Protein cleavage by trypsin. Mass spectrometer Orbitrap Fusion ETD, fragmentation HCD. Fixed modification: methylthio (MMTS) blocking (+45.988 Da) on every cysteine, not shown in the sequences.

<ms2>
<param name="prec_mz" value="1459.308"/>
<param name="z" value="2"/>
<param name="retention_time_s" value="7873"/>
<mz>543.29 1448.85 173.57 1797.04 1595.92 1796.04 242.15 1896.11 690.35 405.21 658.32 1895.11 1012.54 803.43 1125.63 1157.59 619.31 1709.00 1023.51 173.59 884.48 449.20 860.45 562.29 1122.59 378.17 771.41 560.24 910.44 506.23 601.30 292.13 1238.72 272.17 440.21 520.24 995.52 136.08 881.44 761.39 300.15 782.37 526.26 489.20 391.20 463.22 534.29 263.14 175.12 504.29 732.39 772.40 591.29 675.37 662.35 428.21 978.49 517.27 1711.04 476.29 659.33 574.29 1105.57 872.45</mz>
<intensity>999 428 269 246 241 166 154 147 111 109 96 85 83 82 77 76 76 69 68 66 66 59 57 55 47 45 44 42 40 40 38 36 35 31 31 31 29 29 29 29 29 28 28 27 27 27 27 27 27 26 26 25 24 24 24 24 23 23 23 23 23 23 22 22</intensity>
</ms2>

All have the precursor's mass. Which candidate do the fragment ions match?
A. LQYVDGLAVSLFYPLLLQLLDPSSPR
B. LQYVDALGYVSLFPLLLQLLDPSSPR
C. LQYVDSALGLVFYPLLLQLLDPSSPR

It's B: LQYVDALGYVSLFPLLLQLLDPSSPR.

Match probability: 0.99
Annotated peaks: y1 175.12, y2 272.17, y5 543.29, y6 658.32, y7 771.41, y8 884.48, y9 1012.54, y10 1125.63, y11 1238.72, y13 1448.85, y14 1595.92, y15 1709.00, y16 1796.04, y17 1895.11, b2 242.15, b3 405.21, b4 504.29, b5 619.31, b6 690.35, b7 803.43, b8 860.45, b9 1023.51, b10 1122.59, y5-NH3 526.26, y9-NH3 995.52, b5-H2O 601.30, b10-NH3 1105.57, a4 476.29, a6 662.35, internal YV 263.14, internal QY 292.13, internal DAL 300.15, internal YVD 378.17, internal QYV 391.20, internal YVDA 449.20, internal QYVD 506.23, imm Y 136.08, y16 isotope 1797.04, y17 isotope 1896.11